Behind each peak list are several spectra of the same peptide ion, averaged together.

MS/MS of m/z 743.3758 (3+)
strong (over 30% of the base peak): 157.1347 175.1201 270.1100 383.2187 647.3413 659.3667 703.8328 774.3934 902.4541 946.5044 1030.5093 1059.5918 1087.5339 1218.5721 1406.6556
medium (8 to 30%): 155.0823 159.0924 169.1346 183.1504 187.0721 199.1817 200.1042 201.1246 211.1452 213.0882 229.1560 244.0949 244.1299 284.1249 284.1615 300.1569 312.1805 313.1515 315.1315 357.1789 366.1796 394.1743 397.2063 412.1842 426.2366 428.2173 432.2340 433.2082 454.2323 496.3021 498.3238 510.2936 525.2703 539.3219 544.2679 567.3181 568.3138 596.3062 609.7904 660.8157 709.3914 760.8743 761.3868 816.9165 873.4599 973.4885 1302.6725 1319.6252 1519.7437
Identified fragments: 175.1201 (y1), 312.1805 (y2), 383.2187 (y3), 496.3021 (y4), 659.3667 (y5), 774.3934 (y6), 902.4541 (y7), 973.4885 (y8), 1030.5093 (y9), 1087.5339 (y10), 544.2679 (y10++), 1218.5721 (y11), 609.7904 (y11++), 1319.6252 (y12), 1406.6556 (y13), 703.8328 (y13++), 1519.7437 (y14), 816.9165 (y15++), 873.4599 (y16++), 200.1042 (b3), 412.1842 (b5), 596.3062 (b7), 709.3914 (b8), 394.1743 (b5-H2O), 568.3138 (a7), 155.0823 (GP internal), 187.0721 (DA internal), 201.1246 (IS internal), 213.0882 (PD internal), 244.0949 (QD internal), 270.1100 (GPD internal), 284.1249 (PDA internal), 300.1569 (DAL internal), 315.1315 (AQD internal), 397.2063 (PDAL internal), 433.2082 (ISTM internal), 510.2936 (PDALI internal)
Best candidate: AAGPDALIISTMGGAQDYLAHR
Match confidence: confident, 99%
Modified residues: none
Molecular formula: C96H154N28O31S
Theoretical neutral mass: 2227.1056 Da
Backbone bonds with an ion: 18 of 21
Order not fixed by the main ion series: A1-G3, P4-D5

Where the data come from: This one is from Escherichia coli. The fragmentation method was HCD.